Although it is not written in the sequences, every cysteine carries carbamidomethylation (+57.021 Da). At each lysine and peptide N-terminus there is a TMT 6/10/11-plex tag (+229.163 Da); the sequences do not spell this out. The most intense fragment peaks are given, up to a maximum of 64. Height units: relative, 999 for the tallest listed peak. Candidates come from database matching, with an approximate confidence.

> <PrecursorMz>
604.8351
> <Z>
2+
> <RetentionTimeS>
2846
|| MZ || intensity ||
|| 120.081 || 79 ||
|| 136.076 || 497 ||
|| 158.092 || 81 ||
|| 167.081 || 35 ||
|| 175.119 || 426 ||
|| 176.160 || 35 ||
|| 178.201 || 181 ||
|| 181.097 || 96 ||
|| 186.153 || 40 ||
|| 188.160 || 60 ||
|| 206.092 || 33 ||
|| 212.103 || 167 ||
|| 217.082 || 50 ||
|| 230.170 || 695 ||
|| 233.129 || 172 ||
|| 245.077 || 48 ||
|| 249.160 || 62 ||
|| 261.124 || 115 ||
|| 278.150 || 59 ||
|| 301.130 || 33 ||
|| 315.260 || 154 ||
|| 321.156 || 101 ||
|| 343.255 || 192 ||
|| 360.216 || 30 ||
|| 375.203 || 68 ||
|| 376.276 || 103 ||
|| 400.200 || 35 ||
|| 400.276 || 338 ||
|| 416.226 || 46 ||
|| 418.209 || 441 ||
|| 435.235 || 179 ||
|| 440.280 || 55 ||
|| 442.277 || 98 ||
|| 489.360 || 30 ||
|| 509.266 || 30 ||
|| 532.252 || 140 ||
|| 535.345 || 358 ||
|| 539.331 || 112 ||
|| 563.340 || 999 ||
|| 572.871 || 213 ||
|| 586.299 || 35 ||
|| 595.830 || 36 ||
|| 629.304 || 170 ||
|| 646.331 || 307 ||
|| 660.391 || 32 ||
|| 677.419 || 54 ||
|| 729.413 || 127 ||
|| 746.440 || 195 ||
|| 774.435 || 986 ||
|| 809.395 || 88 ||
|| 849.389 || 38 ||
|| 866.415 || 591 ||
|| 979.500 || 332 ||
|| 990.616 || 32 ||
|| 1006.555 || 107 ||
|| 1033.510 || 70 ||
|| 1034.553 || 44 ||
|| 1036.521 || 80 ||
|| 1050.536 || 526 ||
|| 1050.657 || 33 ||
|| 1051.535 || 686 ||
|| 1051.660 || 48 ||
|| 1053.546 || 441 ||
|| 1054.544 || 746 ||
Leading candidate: LGYPNPYR (99%)
Modified residues: only the fixed ones
Explained intensity: 61%
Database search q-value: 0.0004
Protein's organism: Mus musculus
Neutral mass: 1207.656 Da
Order not shown by the fragments: P6-Y7
Explained peaks: y1 +R = 175.119 | y3 +PY = 435.235 | y5 +PN = 646.331 | y6 +Y = 809.395 | y7 +G = 866.415 | b1 +L = 343.255 | b2 +G = 400.276 | b3 +Y = 563.340 | b4 +P = 660.391 | b5 +N = 774.435 | b7 +PY = 1034.553 | y1-NH3 = 158.092 | y2-NH3 = 321.156 | y3-NH3 = 418.209 | y4-NH3 = 532.252 | y5-NH3 = 629.304 | y7-NH3 = 849.389 | a1 = 315.260 | a3 = 535.345 | a5 = 746.440 | a7 = 1006.555 | precursor-H2O²⁺ = 595.830 | PN internal = 212.103 | YP-CO internal = 233.129 | YP internal = 261.124 | imm Y = 136.076 | cleaved tag = 230.170

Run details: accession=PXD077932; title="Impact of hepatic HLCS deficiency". The material is from Mus musculus. Conditions of this sample: run type: fraction series; material: liver; genotype: Hlcs floxed; time: 24 h fasted; tmt mix: eGFP-injected control and iCre-injected Hlcs liver knockout; fraction: 5. Proteolysis was carried out with trypsin. Instrument: Orbitrap Fusion Lumos, HCD.